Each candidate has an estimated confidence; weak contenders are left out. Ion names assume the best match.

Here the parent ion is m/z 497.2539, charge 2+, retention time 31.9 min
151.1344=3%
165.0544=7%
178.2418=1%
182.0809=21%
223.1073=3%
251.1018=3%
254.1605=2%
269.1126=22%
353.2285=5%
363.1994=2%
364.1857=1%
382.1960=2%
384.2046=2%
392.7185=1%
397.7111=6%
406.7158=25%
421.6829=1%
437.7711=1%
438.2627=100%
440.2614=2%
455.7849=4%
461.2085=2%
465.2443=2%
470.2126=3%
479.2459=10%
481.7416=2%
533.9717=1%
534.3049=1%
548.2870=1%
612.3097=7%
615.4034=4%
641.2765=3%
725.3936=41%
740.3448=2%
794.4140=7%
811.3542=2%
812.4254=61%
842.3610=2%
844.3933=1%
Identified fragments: 182.0809 -> y(1), 269.1126 -> y(2), 382.1960 -> y(3), 641.2765 -> y(6), 740.3448 -> y(7), 254.1605 -> b(2), 353.2285 -> b(3), 440.2614 -> b(4), 612.3097 -> b(6), 725.3936 -> b(7), 363.1994 -> b(7)^2, 812.4254 -> b(8), 406.7158 -> b(8)^2, 251.1018 -> y(2)-H2O, 364.1857 -> y(3)-H2O, 794.4140 -> b(8)-H2O, 397.7111 -> b(8)-H2O^2
Top candidate: RPVSGDLSY
Assignment confidence: very strong, 99%
Competing matches: none close
Chemical formula: C43H68N12O15
Monoisotopic mass: 992.4927 Da
Bonds covered: 6 of 8
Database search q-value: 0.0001
Measured neutral mass: 992.493 Da
Residues the ladder does not order: R1-P2, G5-D6

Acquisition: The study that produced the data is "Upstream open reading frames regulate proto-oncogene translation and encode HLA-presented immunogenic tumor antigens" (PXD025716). The sample material stems from Homo sapiens. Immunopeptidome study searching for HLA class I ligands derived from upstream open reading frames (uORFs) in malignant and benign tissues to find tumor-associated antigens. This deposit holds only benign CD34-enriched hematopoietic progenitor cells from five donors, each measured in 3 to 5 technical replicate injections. Sample details: material: CD34-enriched hematopoietic progenitor cells from mobilized blood; clinical group: benign (no hematological malignancy); extract: HLA class I peptides (W6/32 immunoaffinity); method: nano-LC-MS/MS, Orbitrap Fusion Lumos, CID, positive. The peptides were analyzed without enzymatic digestion. Fragmentation was carried out by CID.